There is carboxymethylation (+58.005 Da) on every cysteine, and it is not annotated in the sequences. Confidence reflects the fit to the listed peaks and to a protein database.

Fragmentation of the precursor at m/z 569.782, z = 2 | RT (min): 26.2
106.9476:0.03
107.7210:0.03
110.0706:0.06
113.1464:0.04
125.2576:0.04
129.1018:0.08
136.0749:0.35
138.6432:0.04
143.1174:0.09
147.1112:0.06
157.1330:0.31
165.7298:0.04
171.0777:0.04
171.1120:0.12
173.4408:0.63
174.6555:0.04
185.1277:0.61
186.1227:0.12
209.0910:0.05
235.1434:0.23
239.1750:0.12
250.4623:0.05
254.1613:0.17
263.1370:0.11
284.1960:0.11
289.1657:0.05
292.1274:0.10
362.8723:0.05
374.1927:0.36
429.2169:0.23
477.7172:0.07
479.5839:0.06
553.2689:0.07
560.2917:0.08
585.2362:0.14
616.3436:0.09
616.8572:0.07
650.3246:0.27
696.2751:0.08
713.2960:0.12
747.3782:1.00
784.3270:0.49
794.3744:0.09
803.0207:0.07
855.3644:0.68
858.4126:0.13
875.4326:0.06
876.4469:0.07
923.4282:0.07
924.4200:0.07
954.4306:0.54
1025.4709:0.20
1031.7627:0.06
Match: IAVAAQNCYK - 99%
PTMs: only the fixed ones
Formula: C49H79N13O16S
Monoisotopic mass: 1137.5488 Da
Share of listed intensity explained: 44%
Protein's organism: Homo sapiens
Observed mass: 1137.549 Da
Order not fixed by the main ion series: N7-Y9
Identified fragments: 855.3644 is y(7)+, 185.1277 is b(2)+, 954.4306 is y(8)+, 784.3270 is y(6)+, 136.0749 is immonium Y, 157.1330 is a(2)+, 1025.4709 is y(9)+, 585.2362 is y(4)+, 171.1120 is int AV, 713.2960 is y(5)+, 284.1960 is b(3)+, 143.1174 is int AV-CO, 129.1018 is y(1)-H2O+, 477.7172 is y(8)++, 147.1112 is y(1)+

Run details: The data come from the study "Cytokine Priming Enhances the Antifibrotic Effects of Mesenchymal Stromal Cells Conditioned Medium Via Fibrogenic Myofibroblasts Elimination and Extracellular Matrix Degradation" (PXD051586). The material is from Homo sapiens. The study tests whether conditioned medium from human adipose-derived mesenchymal stromal cells promotes fibrosis resolution in vitro, and whether cytokine priming of the cells enhances this effect. The secreted proteome of resting and cytokine-primed stromal cell conditioned medium from four donors was profiled by label-free LC-MS/MS. Sample details: strain: adipose-derived mesenchymal stromal cells; material: conditioned medium; treatment: none (resting); extract: proteins retained on 3 kDa filter. The peptides result from digestion with trypsin. The instrument was Orbitrap Fusion.